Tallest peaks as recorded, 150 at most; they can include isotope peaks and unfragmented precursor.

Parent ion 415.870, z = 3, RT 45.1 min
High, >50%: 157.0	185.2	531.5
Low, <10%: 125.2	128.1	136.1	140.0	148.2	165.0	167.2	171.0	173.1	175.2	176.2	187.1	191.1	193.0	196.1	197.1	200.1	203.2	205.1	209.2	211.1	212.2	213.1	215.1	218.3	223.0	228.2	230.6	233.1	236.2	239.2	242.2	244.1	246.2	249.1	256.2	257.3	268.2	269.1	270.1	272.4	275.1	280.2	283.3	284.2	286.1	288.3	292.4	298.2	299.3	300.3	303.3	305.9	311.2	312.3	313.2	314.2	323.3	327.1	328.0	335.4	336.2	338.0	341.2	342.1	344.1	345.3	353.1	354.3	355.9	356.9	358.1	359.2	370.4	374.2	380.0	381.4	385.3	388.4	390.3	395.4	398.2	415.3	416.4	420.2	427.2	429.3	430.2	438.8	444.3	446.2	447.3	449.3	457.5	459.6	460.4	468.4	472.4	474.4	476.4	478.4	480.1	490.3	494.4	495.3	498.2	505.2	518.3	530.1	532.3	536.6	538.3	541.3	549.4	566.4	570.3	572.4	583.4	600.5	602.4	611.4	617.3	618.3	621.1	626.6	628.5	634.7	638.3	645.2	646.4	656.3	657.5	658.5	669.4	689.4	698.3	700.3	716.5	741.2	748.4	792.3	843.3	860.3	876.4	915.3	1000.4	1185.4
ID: AINAQMSMSHR [very high]
Molecular formula: C49H84N18O16S2 | Theoretical neutral mass: 1244.5754 Da | Intensity explained: 30% | Backbone bonds with an ion: 6 of 10 | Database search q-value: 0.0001
Peak assignments: 530.1: y4 | 617.3: y5 | 748.4: y6 | 438.8: y7(2+) | 474.4: y8(2+) | 531.5: y9(2+) | 185.2: b2 | 370.4: b4 | 167.2: b2-H2O

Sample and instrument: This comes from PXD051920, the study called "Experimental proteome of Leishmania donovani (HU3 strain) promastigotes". Derived from Leishmania donovani. The sample: strain: HU3; material: promastigote cells; time: mid-logarithmic growth phase; medium: RPMI with 10% fetal bovine serum and hemin. Digested with trypsin. Instrument for these spectra: LTQ Orbitrap Velos. The fragment scans are low resolution (about ±0.5 m/z).